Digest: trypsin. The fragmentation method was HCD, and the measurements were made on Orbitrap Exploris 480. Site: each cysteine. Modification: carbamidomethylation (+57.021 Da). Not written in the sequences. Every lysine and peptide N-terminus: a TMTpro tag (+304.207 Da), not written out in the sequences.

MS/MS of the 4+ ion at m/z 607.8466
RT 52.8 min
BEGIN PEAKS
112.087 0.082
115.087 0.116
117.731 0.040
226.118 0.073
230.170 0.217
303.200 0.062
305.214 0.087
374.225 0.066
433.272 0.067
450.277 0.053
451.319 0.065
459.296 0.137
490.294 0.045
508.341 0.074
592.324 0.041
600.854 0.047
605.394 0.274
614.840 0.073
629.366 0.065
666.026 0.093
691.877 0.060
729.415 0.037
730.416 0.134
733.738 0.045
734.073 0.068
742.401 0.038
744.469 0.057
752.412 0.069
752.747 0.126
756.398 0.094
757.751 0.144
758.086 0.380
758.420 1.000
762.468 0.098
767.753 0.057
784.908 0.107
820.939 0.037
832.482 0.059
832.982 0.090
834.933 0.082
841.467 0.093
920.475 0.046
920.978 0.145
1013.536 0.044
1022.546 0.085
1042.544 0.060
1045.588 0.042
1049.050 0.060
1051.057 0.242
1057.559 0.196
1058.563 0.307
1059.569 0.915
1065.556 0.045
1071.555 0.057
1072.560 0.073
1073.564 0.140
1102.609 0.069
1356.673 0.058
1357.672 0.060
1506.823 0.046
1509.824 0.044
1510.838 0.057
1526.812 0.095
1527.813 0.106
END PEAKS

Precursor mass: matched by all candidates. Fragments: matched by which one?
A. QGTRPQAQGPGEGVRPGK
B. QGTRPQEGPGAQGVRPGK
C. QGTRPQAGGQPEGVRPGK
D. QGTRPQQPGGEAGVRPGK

It is A, QGTRPQAQGPGEGVRPGK.

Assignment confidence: 99%
Fragment annotation: y1 451.319, y2 508.341, y3 605.394, y3²⁺ 303.200, y6²⁺ 459.296, y9²⁺ 600.854, y10²⁺ 629.366, y14²⁺ 841.467, b1 433.272, b2 490.294, b4²⁺ 374.225, b9²⁺ 614.840, b11²⁺ 691.877, b12²⁺ 756.398, b13²⁺ 784.908, y4-NH3 744.469, b4-NH3 730.416, immonium R-NH3 112.087, cleaved tag 305.214